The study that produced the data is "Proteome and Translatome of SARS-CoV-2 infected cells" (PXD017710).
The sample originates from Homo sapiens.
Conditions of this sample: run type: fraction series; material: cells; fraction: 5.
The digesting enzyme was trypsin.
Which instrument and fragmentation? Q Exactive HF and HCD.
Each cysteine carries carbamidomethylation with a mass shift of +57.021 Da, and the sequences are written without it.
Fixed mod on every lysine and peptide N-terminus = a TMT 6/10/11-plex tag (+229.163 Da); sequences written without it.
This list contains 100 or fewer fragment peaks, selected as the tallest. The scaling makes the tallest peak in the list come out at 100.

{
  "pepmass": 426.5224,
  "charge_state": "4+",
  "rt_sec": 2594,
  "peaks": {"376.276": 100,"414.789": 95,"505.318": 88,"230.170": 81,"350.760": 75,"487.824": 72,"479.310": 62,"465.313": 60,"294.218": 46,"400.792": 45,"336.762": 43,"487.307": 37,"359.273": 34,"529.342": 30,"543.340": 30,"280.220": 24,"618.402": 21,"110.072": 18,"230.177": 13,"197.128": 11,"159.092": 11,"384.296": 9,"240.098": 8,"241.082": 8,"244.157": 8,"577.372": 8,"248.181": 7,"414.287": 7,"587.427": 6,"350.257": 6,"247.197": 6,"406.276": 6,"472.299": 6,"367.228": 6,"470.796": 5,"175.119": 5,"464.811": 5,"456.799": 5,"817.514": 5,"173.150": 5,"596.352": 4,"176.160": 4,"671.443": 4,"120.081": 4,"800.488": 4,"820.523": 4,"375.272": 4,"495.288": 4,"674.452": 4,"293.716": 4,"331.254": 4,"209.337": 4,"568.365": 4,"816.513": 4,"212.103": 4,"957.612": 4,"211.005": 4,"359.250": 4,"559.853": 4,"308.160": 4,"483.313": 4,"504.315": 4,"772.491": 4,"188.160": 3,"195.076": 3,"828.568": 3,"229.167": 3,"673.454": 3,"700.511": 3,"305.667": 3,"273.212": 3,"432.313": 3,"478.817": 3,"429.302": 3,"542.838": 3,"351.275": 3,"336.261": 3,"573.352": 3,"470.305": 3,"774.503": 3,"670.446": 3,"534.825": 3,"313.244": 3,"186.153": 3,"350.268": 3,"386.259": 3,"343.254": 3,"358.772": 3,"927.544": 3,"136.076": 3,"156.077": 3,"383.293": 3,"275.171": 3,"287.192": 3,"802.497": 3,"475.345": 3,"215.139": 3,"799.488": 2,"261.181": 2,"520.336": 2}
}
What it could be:
  KLQEQLEK	99%
Elemental formula: C68[13C]12H138N15[15N]3O21; Calculated mass: 1702.0598 Da; Mass error: +0.4 ppm; Intensity explained: 52%; Bond coverage: 7 of 7; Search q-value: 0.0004; Measured neutral mass: 1702.060 Da
Peak annotations:
230.170 cleaved tag
244.157 y2-18^2
294.218 b1^2
350.760 b2^2
359.250 y1-17
376.276 y1
406.276 b3-17^2
414.789 b3^2
470.305 b4-18^2
470.796 b4-17^2
479.310 b4^2
487.307 y2-18
505.318 y2
534.825 b5-17^2
543.340 b5^2
587.427 b1
618.402 y3
700.511 b2
828.568 b3
957.612 b4